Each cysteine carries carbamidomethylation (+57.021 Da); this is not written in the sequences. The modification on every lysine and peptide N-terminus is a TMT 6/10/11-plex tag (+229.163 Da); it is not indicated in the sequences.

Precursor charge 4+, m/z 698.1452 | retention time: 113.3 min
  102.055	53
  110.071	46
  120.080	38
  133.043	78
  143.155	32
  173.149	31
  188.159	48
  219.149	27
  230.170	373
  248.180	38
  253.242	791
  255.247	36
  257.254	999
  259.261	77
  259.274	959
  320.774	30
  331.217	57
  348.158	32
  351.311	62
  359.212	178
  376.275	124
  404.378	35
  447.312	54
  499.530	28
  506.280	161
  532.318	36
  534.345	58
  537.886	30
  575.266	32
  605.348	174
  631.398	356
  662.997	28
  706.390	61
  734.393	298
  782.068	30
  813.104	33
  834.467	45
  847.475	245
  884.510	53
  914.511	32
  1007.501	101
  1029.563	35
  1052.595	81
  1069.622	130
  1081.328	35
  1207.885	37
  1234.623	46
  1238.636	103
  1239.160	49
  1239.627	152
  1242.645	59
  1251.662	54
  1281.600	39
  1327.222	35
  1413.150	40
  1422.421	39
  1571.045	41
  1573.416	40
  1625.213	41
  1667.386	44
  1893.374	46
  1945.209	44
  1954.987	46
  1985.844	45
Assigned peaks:
mz,ion
376.275,y1 +K
447.312,y2 +A
534.345,y3 +S
631.398,y4 +P
1069.622,y8
359.212,b1 +E
506.280,b2 +F
605.348,b3 +V
734.393,b4 +E
847.475,b5 +L
1007.501,b6 +C
1234.623,b8 +LN
884.510,y6-NH3
1052.595,y8-NH3
331.217,a1
102.055,imm(E)
120.080,imm(F)
133.043,imm(C(cam))
230.170,intact tag
Peptide call: EFVELCLNKEPANRPSAK [99%]
Monoisotopic mass: 2788.5514 Da
Precursor error: +0.1 ppm
Bond coverage: 12 of 17
Neutral mass: 2788.552 Da

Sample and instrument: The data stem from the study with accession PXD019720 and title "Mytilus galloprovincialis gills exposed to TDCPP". Sample from Mytilus galloprovincialis. enzyme=trypsin. Source instrument: LTQ Orbitrap Elite.